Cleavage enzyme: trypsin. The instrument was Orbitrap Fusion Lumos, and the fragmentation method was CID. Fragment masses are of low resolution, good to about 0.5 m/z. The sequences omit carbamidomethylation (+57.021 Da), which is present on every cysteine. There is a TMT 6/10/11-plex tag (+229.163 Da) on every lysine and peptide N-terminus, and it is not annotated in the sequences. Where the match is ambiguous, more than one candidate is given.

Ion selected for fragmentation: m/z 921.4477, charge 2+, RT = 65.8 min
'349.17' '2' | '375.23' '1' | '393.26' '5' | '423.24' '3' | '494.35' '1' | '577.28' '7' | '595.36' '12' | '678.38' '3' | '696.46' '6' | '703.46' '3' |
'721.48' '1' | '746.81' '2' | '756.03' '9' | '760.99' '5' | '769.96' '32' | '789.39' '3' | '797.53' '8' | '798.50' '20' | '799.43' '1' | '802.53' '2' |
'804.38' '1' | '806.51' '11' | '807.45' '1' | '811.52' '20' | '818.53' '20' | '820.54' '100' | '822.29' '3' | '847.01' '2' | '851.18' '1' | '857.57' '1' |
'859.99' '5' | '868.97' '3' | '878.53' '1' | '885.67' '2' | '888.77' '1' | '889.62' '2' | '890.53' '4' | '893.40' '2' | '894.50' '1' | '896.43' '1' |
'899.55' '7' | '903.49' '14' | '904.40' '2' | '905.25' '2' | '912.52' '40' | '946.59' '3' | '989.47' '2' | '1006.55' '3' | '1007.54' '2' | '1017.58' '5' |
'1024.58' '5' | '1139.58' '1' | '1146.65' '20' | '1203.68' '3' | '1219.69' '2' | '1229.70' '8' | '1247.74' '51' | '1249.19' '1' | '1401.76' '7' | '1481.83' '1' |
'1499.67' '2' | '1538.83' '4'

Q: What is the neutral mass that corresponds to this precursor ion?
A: 1840.881 Da, which is the difference m/z − 1.00728 multiplied by 2.

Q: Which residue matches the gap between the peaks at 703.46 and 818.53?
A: The gap is 115.07, which matches aspartate (D), residue mass 115.03.

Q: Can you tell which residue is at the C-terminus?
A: Serine, i.e. S.

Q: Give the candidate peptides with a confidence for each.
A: LSSWDQAETPGHTPS
Assignment confidence: 0.99
Other contenders: none

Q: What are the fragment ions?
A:
  423.24 y4-H2O
  577.28 y6-H2O
  595.36 y6
  678.38 y7-H2O
  696.46 y7
  703.46 b4
  769.96 b12²⁺
  811.52 b13-H2O²⁺
  818.53 b5
  820.54 b13²⁺
  868.97 b14²⁺
  878.53 y9-H2O
  912.52 p-H2O²⁺
  946.59 b6
  1006.55 y10-H2O
  1017.58 b7
  1024.58 y10
  1146.65 b8
  1229.70 b9-H2O
  1247.74 b9
  1401.76 b11
  1538.83 b12

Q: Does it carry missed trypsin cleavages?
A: None were missed.

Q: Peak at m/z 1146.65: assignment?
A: Ion: b8. m/z: 1146.65. Corresponds to the first 8 residues (LSSWDQAE), charge 1+.

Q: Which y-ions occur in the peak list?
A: y6, y7 and y10.